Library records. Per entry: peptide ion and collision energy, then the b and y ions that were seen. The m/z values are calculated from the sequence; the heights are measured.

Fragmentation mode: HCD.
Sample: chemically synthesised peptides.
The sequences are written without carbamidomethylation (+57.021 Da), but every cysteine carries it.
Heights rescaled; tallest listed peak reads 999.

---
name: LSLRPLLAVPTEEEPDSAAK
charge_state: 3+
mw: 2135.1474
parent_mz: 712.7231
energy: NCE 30
peakList:
  147.113: 262  # y1
  201.123: 187  # b2
  218.150: 49  # y2
  289.187: 27  # y3
  376.219: 78  # y4
  397.268: 49  # b7++
  432.787: 363  # b8++
  470.309: 45  # b4
  482.321: 90  # b9++
  587.267: 999  # y11++
  588.299: 311  # y6
  636.801: 58  # y12++
  680.445: 36  # b6
  717.341: 112  # y7
  793.529: 95  # b7
  846.384: 139  # y8
  864.567: 684  # b8
  924.491: 39  # b17++
  963.635: 865  # b9
  975.427: 174  # y9
  1012.039: 81  # y19++
  1076.474: 158  # y10
  1173.527: 425  # y11

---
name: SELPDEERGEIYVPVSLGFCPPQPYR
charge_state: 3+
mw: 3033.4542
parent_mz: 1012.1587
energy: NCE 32
peakList:
  175.119: 113  # y1
  217.082: 316  # b2
  330.166: 107  # b3
  330.677: 55  # y5++
  338.182: 19  # y2
  379.203: 178  # y6++
  435.235: 348  # y3
  459.219: 51  # y7++
  563.294: 19  # y4
  571.752: 45  # b10++
  628.294: 62  # b11++
  660.346: 136  # y5
  709.825: 81  # b12++
  757.399: 942  # y6
  759.382: 178  # y13++
  807.886: 26  # b14++
  917.430: 366  # y7
  956.432: 33  # b8
  1064.498: 226  # y8
  1121.520: 721  # y9
  1142.496: 119  # b10
  1234.604: 162  # y10
  1236.591: 28  # b22++
  1255.580: 193  # b11
  1304.629: 20  # y22++
  1321.636: 314  # y11
  1353.155: 98  # y23++
  1418.643: 248  # b12
  1420.704: 103  # y12
  1517.712: 999  # b13
  1517.757: 999  # y13
  1616.825: 19  # y14
  1713.833: 28  # b15

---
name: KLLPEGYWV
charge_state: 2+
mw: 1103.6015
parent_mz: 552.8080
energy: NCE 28
peakList:
  118.086: 398  # y1
  304.166: 333  # y2
  355.270: 362  # b3
  638.387: 117  # b6
  750.346: 379  # y6
  801.451: 999  # b7
  863.430: 96  # y7
  987.530: 519  # b8

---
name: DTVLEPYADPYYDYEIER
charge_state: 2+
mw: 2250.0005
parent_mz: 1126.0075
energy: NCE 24
peakList:
  175.119: 35  # y1
  217.082: 65  # b2
  304.162: 48  # y2
  316.150: 600  # b3
  417.246: 50  # y3
  429.234: 512  # b4
  546.288: 44  # y4
  558.277: 510  # b5
  624.283: 19  # y9++
  655.330: 24  # b6
  681.796: 11  # y10++
  709.352: 87  # y5
  798.846: 8  # y12++
  818.393: 30  # b7
  824.378: 76  # y6
  847.373: 857  # y13++
  889.430: 73  # b8
  911.894: 89  # y14++
  968.436: 25  # y15++
  987.442: 51  # y7
  1004.457: 31  # b9
  1017.970: 8  # y16++
  1101.510: 3  # b10
  1150.505: 15  # y8
  1247.558: 574  # y9
  1264.573: 4  # b11
  1362.585: 237  # y10
  1427.637: 7  # b12
  1433.622: 133  # y11
  1596.685: 43  # y12
  1693.738: 999  # y13
  1822.781: 108  # y14
  1834.769: 4  # b15
  1935.865: 19  # y15

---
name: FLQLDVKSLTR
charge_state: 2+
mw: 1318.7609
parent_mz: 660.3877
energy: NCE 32
peakList:
  175.119: 142  # y1
  261.160: 450  # b2
  276.167: 72  # y2
  302.692: 18  # y5++
  352.227: 76  # y6++
  389.218: 591  # b3
  409.740: 59  # y7++
  466.282: 175  # y8++
  476.283: 420  # y4
  502.302: 63  # b4
  530.311: 713  # y9++
  586.854: 485  # y10++
  604.378: 507  # y5
  617.329: 107  # b5
  703.446: 555  # y6
  716.398: 36  # b6
  818.473: 999  # y7
  844.493: 5  # b7
  931.557: 956  # y8
  1044.609: 10  # b9
  1059.616: 675  # y9
  1145.656: 4  # b10
  1172.700: 32  # y10

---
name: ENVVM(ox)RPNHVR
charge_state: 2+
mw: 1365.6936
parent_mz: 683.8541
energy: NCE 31
peakList:
  175.119: 999  # y1
  244.093: 310  # b2
  274.187: 127  # y2
  343.161: 292  # b3
  389.725: 99  # y6++
  411.246: 116  # y3
  442.230: 51  # b4
  463.243: 46  # y7++
  525.289: 73  # y4
  547.264: 74  # b9++
  596.798: 55  # b10++
  619.333: 354  # y10++
  622.342: 610  # y5
  745.366: 88  # b6
  956.462: 69  # b8
  1093.521: 51  # b9
  1192.589: 198  # b10

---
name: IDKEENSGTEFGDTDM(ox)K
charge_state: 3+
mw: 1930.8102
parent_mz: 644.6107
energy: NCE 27
peakList:
  147.113: 40  # y1
  229.118: 88  # b2
  294.148: 227  # y2
  341.639: 5  # y6++
  357.213: 25  # b3
  365.174: 14  # b6++
  408.690: 24  # b7++
  409.175: 68  # y3
  415.173: 228  # y7++
  437.201: 34  # b8++
  479.695: 13  # y8++
  486.256: 41  # b4
  487.725: 93  # b9++
  510.223: 201  # y4
  530.219: 36  # y9++
  552.246: 113  # b10++
  615.298: 71  # b5
  625.250: 173  # y5
  625.780: 39  # b11++
  654.291: 10  # b12++
  659.267: 8  # y12++
  682.271: 999  # y6
  711.805: 7  # b13++
  729.341: 69  # b6
  816.373: 58  # b7
  819.842: 9  # b15++
  829.340: 750  # y7
  852.357: 66  # y15++
  873.395: 93  # b8
  909.870: 115  # y16++
  958.382: 244  # y8
  974.443: 103  # b9
  1059.430: 82  # y9
  1103.485: 209  # b10
  1116.451: 38  # y10
  1203.483: 7  # y11

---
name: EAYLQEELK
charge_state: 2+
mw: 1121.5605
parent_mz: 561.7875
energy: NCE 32
peakList:
  147.113: 700  # y1
  201.087: 416  # b2
  260.197: 372  # y2
  389.239: 169  # y3
  518.282: 646  # y4
  646.341: 961  # y5
  759.425: 999  # y6
  922.488: 436  # y7
  993.525: 97  # y8

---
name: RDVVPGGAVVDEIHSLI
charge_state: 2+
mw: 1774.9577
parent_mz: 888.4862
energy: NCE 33
peakList:
  132.102: 43  # y1
  272.135: 53  # b2
  371.204: 43  # b3
  376.706: 57  # b8++
  426.240: 185  # b9++
  469.277: 372  # y4
  470.272: 623  # b4
  475.775: 87  # b10++
  533.288: 77  # b11++
  582.361: 57  # y5
  597.809: 116  # b12++
  654.351: 49  # b13++
  681.368: 38  # b7
  711.404: 34  # y6
  722.881: 783  # b14++
  752.405: 341  # b8
  766.397: 848  # b15++
  822.939: 181  # b16++
  851.473: 270  # b9
  950.542: 143  # b10
  1065.569: 496  # b11
  1194.611: 950  # b12
  1306.700: 108  # y13
  1307.695: 999  # b13

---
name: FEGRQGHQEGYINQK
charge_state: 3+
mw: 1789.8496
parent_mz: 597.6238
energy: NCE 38
peakList:
  147.113: 227  # y1
  195.111: 32  # y3++
  275.171: 102  # y2
  277.118: 127  # b2
  389.214: 316  # y3
  406.694: 229  # b7++
  470.723: 398  # b8++
  490.241: 125  # b4
  490.246: 125  # y8++
  502.298: 131  # y4
  535.244: 266  # b9++
  558.775: 30  # y9++
  563.755: 999  # b10++
  618.299: 53  # b5
  645.286: 499  # b11++
  675.321: 226  # b6
  701.829: 109  # b12++
  722.383: 129  # y6
  757.877: 69  # y13++
  758.850: 103  # b13++
  812.380: 610  # b7
  822.398: 35  # y14++
  822.879: 44  # b14++
  851.426: 106  # y7
  940.438: 87  # b8
  1069.481: 39  # b9
  1126.502: 98  # b10
  1289.566: 36  # b11
  1516.693: 17  # b13

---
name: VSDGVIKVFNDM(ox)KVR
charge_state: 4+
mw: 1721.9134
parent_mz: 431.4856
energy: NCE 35
peakList:
  175.119: 999  # y1
  187.108: 73  # b2
  274.187: 186  # y2
  275.163: 192  # y4++
  332.676: 43  # y5++
  359.156: 78  # b4
  389.697: 35  # y6++
  399.740: 156  # b8++
  402.282: 161  # y3
  455.595: 22  # y11+++
  463.232: 100  # y7++
  473.274: 22  # b9++
  474.603: 34  # y12+++
  512.766: 109  # y8++
  512.945: 115  # y13+++
  541.956: 42  # y14+++
  549.318: 125  # y4
  576.813: 305  # y9++
  633.355: 229  # y10++
  664.345: 81  # y5
  682.890: 46  # y11++
  699.404: 45  # b7
  711.400: 135  # y12++
  768.914: 83  # y13++
  778.388: 98  # y6
  925.456: 179  # y7
  1024.524: 149  # y8
  1152.619: 48  # y9

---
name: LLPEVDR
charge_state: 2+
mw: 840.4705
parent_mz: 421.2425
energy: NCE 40
peakList:
  175.119: 933  # y1
  227.175: 89  # b2
  290.146: 95  # y2
  308.158: 430  # y5++
  389.214: 545  # y3
  518.257: 863  # y4
  615.310: 999  # y5

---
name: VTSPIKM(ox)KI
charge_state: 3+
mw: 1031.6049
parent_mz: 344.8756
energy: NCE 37
peakList:
  132.102: 999  # y1
  201.123: 602  # b2
  260.197: 754  # y2
  373.236: 544  # y6++
  407.232: 656  # y3
  535.327: 827  # y4
  648.411: 417  # y5
  745.464: 232  # y6